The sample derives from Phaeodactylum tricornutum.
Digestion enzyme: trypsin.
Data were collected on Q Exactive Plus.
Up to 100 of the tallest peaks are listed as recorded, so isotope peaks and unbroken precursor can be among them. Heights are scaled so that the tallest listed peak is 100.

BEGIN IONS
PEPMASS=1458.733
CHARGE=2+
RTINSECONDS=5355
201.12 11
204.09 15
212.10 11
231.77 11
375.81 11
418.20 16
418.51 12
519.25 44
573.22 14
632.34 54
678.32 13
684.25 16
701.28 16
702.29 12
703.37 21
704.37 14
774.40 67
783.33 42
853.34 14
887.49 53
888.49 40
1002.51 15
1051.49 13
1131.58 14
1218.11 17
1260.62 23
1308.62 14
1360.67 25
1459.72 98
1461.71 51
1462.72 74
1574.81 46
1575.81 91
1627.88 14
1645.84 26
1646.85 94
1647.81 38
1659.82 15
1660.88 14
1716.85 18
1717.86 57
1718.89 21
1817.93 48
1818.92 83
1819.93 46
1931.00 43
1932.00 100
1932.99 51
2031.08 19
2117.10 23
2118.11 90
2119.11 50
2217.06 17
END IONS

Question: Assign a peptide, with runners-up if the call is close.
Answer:
1) AANDSNQVSVLTAALTTEQDIAALTNER | 0.99

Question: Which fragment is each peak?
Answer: y(3) 418.20 | y(4) 519.25 | b(6) 573.22 | y(5) 632.34 | b(7)-NH3 684.25 | b(7) 701.28 | b(7) isotope 702.29 | y(6) 703.37 | y(6) isotope 704.37 | y(7) 774.40 | b(8)-NH3 783.33 | y(8) 887.49 | y(8) isotope 888.49 | y(9) 1002.51 | y(12) 1360.67 | y(13) 1461.71 | y(13) isotope 1462.72 | y(14) 1574.81 | y(15) 1645.84 | y(16) 1716.85 | y(17) 1817.93 | y(17) isotope 1818.92 | y(17) 2nd isotope 1819.93 | y(18) 1931.00 | y(20) 2117.10

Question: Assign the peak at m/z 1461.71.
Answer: That peak, m/z 1461.71, is y(13): the last 13 residues (TTEQDIAALTNER), charge 1+.